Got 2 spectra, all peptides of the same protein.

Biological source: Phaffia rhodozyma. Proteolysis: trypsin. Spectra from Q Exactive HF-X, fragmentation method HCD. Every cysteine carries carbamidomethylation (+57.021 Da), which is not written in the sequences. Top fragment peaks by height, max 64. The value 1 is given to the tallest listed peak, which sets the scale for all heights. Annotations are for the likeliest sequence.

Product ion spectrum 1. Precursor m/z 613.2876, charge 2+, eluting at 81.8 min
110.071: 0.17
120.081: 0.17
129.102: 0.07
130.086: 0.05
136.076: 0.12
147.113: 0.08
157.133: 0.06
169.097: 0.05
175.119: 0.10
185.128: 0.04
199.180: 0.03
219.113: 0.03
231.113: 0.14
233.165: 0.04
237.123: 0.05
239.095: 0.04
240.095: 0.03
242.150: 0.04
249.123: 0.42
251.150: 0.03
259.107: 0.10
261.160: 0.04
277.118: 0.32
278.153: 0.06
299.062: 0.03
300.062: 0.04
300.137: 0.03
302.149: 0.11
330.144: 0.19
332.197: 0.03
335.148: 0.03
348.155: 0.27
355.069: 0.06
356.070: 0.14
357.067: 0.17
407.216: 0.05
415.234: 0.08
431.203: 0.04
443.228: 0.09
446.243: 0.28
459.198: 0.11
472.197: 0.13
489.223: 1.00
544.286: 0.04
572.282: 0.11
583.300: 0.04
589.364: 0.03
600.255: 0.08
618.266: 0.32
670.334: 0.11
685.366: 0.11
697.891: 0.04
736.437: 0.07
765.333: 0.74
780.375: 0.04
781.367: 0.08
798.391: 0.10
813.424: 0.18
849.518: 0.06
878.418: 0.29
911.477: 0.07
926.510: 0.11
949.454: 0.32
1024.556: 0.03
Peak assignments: 175.119 y1; 335.148 y2; 489.223 y4; 618.266 y5; 765.333 y6; 878.418 y7; 949.454 y8; 277.118 b2; 348.155 b3; 472.197 y4-NH3; 600.255 y5-H2O; 431.203 y7-NH3++; 259.107 b2-H2O; 330.144 b3-H2O; 443.228 b4-H2O; 249.123 a2; 157.133 int(AL-CO); 185.128 int(AL); 219.113 int(FA); 233.165 int(LF-CO); 261.160 int(LF); 332.197 int(FAL); 120.081 immonium F
Proposed sequence: EFALFEPGCR
Conf.: 99%
Apparently also in the isolation window: ASYHILQLLQSHPAMK (3+), giving 147.113 y1; 278.153 y2; 446.243 y4; 459.198 b4; 572.282 b5; 583.300 y5; 670.334 y6; 685.366 b6; 798.391 y7; 813.424 b7; 911.477 y8; 926.510 b8; 1024.556 y9

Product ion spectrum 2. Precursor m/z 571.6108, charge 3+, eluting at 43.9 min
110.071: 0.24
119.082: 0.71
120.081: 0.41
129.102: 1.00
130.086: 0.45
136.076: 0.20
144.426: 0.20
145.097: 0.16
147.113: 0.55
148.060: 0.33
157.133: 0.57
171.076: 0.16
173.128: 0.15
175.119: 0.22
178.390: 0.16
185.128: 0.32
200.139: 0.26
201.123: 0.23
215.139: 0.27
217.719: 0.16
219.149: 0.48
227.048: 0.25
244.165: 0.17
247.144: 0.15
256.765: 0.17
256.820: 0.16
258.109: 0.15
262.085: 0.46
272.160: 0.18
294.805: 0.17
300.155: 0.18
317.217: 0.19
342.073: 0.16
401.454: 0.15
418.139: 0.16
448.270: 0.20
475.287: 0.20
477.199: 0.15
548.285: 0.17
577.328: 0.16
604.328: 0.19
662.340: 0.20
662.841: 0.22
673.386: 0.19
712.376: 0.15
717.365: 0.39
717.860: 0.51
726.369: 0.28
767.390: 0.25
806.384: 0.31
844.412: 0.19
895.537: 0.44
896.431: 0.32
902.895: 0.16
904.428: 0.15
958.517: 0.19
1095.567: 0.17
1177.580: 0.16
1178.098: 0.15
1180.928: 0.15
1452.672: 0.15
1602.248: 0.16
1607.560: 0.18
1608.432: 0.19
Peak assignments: 147.113 y1; 317.217 y3; 475.287 y5; 604.328 y6; 767.390 y7; 896.431 y8; 1095.567 y10; 548.285 y10++; 662.340 y12++; 726.369 y13++; 806.384 y14++; 262.085 b2; 129.102 y1-H2O; 130.086 y1-NH3; 717.365 y13-H2O++; 717.860 y13-NH3++; 300.155 int(EVA); 418.139 int(CQE); 136.076 immonium Y; 662.841 y12++ isotope
Proposed sequence: TCQEVAKEYESAGIK
Conf.: 99%

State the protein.
Isocitrate dehydrogenase [NAD] subunit 1, mitochondrial (A0A0F7SHY1).

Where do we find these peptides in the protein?
TCQEVAKEYESAGIK (227-241), EFALFEPGCR (296-305).

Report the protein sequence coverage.
Sequence coverage: 25/382 residues, 7%.